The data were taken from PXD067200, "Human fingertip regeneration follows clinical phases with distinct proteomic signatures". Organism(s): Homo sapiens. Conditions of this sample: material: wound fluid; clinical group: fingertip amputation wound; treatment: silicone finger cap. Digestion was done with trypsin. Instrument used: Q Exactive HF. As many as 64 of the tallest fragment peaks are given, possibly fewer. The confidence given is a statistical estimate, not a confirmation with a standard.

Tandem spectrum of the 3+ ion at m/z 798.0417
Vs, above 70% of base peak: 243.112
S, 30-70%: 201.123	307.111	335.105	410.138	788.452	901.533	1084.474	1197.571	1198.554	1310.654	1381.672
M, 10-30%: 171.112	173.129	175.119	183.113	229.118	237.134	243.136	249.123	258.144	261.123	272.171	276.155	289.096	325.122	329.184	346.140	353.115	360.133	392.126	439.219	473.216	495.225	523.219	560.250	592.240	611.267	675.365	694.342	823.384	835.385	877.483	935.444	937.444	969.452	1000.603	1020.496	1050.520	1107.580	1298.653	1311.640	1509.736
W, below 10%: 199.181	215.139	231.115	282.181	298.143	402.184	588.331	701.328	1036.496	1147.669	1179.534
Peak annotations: 276.155 y2+ | 439.219 y3+ | 611.267 y5+ | 969.452 y8+ | 1084.474 y9+ | 1197.571 y10+ | 1310.654 y11+ | 1381.672 y12+ | 1509.736 y13+ | 835.385 y14++ | 935.444 y16++ | 1020.496 y18++ | 353.115 b2+ | 410.138 b3+ | 523.219 b4+ | 258.144 y2-H2O+ | 823.384 y7-NH3+ | 1179.534 y10-H2O+ | 335.105 b2-H2O+ | 346.140 b3-CH4SO+ | 392.126 b3-H2O+ | 592.240 b5-H2O+ | 325.122 a2+ | 495.225 a4+ | 360.133 internal-C[Carbamidomethyl]QA | 473.216 internal-LC[Carbamidomethyl]QA
Candidates:
  [Acetyl]-M[Oxidation]YGISLC[Carbamidomethyl]QAILDETKGDYEK [80%]